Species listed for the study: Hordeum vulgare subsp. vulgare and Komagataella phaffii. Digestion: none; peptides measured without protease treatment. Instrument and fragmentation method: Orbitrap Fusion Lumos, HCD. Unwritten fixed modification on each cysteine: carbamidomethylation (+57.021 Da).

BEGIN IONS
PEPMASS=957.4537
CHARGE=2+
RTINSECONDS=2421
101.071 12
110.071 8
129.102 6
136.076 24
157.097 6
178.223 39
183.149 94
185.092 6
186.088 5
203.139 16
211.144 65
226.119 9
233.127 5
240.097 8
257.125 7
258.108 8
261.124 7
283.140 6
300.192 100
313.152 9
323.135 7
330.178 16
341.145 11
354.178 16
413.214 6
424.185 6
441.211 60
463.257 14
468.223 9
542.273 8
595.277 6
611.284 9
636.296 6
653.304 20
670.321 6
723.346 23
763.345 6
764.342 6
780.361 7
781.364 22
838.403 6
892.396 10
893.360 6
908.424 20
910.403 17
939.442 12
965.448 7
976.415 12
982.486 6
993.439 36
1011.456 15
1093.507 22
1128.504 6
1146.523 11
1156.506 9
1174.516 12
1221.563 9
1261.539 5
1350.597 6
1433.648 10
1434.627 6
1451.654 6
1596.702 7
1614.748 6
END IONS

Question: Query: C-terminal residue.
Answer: It is alanine (A).

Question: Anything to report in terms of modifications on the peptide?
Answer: No, none.

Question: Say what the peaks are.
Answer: 101.071: imm(Q), 136.076: imm(Y), 157.097: a2, 183.149: internal PI-28, 185.092: b2, 186.088: internal GQ, 203.139: y2, 211.144: internal PI, 226.119: internal PQ, 233.127: internal YP-28, 240.097: internal QE-18, 257.125: internal QQ, 258.108: internal QE, 261.124: internal YP, 283.140: internal QPG, 300.192: y3, 313.152: b3, 354.178: internal PQQ, 413.214: a4, 424.185: b4-17, 441.211: b4, 463.257: y4, 468.223: internal PGQGQ, 595.277: b6, 723.346: b7, 763.345: b8-17, 780.361: b8, 908.424: b9, 965.448: b10, 1093.507: b11, 1221.563: b12, 1350.597: b13, 1433.648: b14-18, 1434.627: b14-17, 1451.654: b14, 1596.702: b15-18

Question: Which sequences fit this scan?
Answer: SPQQPGQGQGQQETYPIA
ID confidence: confident

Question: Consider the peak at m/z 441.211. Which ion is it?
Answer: The peak at m/z 441.211 is b4: the first 4 residues (SPQQ), charge 1+.

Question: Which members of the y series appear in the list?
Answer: y2, y3 and y4.

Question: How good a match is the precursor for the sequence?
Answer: The calculated m/z is 957.4530, so the error is +0.7 ppm.